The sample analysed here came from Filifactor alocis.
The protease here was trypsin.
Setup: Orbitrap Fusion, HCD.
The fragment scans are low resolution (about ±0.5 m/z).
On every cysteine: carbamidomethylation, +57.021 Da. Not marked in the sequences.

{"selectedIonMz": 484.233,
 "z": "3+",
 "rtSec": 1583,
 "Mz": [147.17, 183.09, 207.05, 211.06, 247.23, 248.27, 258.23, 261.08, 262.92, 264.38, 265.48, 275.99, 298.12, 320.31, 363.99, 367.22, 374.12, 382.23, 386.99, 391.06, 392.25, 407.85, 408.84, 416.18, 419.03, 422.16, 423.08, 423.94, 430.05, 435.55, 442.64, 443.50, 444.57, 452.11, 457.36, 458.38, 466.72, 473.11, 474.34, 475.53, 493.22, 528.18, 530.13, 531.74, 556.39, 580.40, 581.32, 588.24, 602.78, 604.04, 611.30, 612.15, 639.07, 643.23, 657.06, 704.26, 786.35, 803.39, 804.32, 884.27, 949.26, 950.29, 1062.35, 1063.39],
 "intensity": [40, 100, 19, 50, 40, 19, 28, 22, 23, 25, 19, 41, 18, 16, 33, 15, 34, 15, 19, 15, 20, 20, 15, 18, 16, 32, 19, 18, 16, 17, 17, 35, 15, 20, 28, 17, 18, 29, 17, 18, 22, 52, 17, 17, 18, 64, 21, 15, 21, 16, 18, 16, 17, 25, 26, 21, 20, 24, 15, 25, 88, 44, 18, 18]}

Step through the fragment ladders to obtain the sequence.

The precursor ion at m/z 484.233 carries charge 3+, so its neutral mass is 1449.677 Da.

y ions, from the C-terminus, starting at water plus a proton (19.018):
y1 147.17: +128.15 = K/Q
y2 275.99: +128.82 = E
y3 391.06: +115.07 = D
y4 528.18: +137.12 = H
y5 657.06: +128.88 = E
y6 786.35: +129.29 = E
y7 949.26: +162.91 = Y
y8 1062.35: +113.09 = L/I
From the last y ion up to MH+: 388.33 = a stretch that the mass alone does not identify

So far the sequence reads <388.33>LYEEHDE(K/Q), with masses in place of the unread parts. L = Leu or Ile.

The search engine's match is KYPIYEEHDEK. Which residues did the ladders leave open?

KYP weighs 388.211, for the gap of 388.33.
The peptide's calculated mass is 1449.678 Da.

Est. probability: 99%
Assigned peaks:
ion	m/z
y1	147.17
y6(3+)	262.92
y2	275.99
y3	391.06
y7(2+)	475.53
y4	528.18
y8(2+)	531.74
y9(2+)	580.40
b9(2+)	588.24
y5	657.06
y6	786.35
y7	949.26
y7 iso1	950.29
y8	1062.35